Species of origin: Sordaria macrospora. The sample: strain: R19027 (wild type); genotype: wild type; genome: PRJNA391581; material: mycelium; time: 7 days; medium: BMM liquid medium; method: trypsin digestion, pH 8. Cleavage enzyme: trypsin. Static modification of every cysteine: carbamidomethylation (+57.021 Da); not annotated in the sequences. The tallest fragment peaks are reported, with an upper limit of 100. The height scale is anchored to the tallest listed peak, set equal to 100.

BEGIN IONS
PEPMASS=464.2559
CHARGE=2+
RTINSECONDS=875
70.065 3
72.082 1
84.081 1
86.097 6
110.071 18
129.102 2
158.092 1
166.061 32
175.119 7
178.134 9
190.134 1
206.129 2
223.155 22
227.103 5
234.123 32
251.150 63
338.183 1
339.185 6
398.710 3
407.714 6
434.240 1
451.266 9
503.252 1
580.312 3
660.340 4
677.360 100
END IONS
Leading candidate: LHPELYR
Est. probability: 0.99
Modified residues: none | Calculated monoisotopic mass: 926.4974 Da | Precursor mass error: -0.2 ppm | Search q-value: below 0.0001
Identified fragments: 175.119 (y1 +R), 338.183 (y2 +Y), 451.266 (y3 +L), 580.312 (y4 +E), 677.360 (y5 +P), 339.185 (y5²⁺), 407.714 (y6²⁺ +H), 251.150 (b2 +LH), 158.092 (y1-NH3), 434.240 (y3-NH3), 660.340 (y5-NH3), 398.710 (y6-H2O²⁺), 223.155 (a2), 227.103 (internal PE), 503.252 (internal PELY), 70.065 (immonium P), 86.097 (immonium L/I), 110.071 (immonium H)